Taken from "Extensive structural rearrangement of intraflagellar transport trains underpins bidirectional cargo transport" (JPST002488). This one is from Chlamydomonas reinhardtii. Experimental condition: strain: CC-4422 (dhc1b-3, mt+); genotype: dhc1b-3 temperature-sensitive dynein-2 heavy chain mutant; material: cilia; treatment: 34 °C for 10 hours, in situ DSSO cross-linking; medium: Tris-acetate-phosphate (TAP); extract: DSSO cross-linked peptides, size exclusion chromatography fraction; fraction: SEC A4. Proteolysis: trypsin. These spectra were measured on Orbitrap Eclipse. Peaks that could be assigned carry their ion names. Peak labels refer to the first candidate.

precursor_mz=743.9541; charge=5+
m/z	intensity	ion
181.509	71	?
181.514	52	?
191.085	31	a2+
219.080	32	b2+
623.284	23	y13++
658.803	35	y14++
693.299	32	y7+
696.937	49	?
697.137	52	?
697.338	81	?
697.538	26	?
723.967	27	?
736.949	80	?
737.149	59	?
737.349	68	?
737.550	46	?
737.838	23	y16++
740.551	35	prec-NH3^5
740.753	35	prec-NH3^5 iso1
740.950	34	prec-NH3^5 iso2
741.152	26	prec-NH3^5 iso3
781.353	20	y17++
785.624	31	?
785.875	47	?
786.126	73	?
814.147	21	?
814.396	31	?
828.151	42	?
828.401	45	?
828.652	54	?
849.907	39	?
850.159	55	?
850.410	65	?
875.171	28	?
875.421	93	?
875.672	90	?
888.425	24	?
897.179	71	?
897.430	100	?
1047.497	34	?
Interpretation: MSTSGLGDAAASHLDRLSLGDVSSAASSAGLHGDSAMGR, toss-up, 60%